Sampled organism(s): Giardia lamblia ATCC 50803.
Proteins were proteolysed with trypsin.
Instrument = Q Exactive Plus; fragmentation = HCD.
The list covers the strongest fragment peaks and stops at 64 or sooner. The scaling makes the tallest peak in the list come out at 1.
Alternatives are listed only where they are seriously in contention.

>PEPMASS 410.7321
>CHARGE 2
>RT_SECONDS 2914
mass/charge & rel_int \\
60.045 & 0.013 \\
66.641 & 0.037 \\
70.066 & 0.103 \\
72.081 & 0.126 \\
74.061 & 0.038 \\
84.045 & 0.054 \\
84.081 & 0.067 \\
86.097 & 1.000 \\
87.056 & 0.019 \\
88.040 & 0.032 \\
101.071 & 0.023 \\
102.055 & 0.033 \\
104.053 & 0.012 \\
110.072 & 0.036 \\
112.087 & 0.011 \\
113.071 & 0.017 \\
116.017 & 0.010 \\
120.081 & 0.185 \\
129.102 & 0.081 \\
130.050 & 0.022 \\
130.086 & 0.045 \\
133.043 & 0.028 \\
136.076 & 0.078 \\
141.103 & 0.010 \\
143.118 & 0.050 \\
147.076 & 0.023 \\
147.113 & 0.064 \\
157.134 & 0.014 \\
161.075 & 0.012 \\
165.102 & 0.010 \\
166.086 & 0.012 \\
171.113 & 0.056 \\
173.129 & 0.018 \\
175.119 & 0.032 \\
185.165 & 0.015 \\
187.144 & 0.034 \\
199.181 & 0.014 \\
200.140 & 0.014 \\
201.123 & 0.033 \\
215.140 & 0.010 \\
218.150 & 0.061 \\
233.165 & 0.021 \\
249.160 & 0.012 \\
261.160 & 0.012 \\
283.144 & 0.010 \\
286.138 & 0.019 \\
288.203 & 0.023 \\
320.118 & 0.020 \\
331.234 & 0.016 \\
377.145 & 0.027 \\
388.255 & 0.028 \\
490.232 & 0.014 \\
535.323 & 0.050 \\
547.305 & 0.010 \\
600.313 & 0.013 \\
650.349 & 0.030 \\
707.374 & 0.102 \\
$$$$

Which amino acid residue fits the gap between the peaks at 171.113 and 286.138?
The spacing comes out at 115.025. That corresponds to aspartate (D), residue mass 115.027.

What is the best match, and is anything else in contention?
LGDFGIAK [very high, 99%]

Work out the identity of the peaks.
84.081 (immonium K-17), 86.097 (immonium L/I), 88.040 (immonium D), 120.081 (immonium F), 129.102 (y1-18), 130.086 (y1-17), 143.118 (a2), 147.113 (y1), 171.113 (b2), 200.140 (y2-18), 201.123 (y2-17), 218.150 (y2), 286.138 (b3), 331.234 (y3), 377.145 (int GDFG), 388.255 (y4), 490.232 (b5), 535.323 (y5), 650.349 (y6), 707.374 (y7)